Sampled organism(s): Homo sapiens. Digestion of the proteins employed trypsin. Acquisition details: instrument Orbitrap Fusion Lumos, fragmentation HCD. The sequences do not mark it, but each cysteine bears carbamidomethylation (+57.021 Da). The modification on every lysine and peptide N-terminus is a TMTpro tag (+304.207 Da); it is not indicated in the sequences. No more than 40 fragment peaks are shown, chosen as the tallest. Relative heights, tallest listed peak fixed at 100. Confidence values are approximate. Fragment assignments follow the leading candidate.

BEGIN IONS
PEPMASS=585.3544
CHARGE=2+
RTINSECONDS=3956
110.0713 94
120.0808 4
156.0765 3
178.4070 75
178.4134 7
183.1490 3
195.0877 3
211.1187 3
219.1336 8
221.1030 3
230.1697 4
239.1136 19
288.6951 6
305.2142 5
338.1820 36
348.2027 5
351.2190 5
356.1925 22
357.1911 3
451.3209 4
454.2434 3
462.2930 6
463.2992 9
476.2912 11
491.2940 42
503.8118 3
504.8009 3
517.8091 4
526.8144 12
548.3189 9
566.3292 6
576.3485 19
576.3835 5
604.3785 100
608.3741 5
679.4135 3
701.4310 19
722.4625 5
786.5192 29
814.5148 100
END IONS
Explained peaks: 219.1336 = y2 +TV; 356.1925 = y3 +H; 566.3292 = y5 +PI; 679.4135 = y6 +L; 491.2940 = b1 +W; 604.3785 = b2 +L; 701.4310 = b3 +P; 814.5148 = b4 +I; 476.2912 = b5++ +H; 526.8144 = b6++ +T; 338.1820 = y3-H2O; 548.3189 = y5-H2O; 517.8091 = b6-H2O++; 463.2992 = a1; 576.3835 = a2; 786.5192 = a4; 576.3485 = parent-H2O++; 211.1187 = HT-CO internal; 221.1030 = HT-H2O internal; 239.1136 = HT internal; 348.2027 = PIH internal; 110.0713 = Imm-H; 305.2142 = tag ion
Proposed sequence: WLPIHTV [secure, 98%]
Chemical formula: C51[13C]7H89N11[15N]2O12; Calculated monoisotopic mass: 1168.6929 Da; Precursor mass error: +1.1 ppm; Matched intensity: 80%; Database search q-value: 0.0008; Species: Homo sapiens; Measured neutral mass: 1168.694 Da; Order not shown by the fragments: none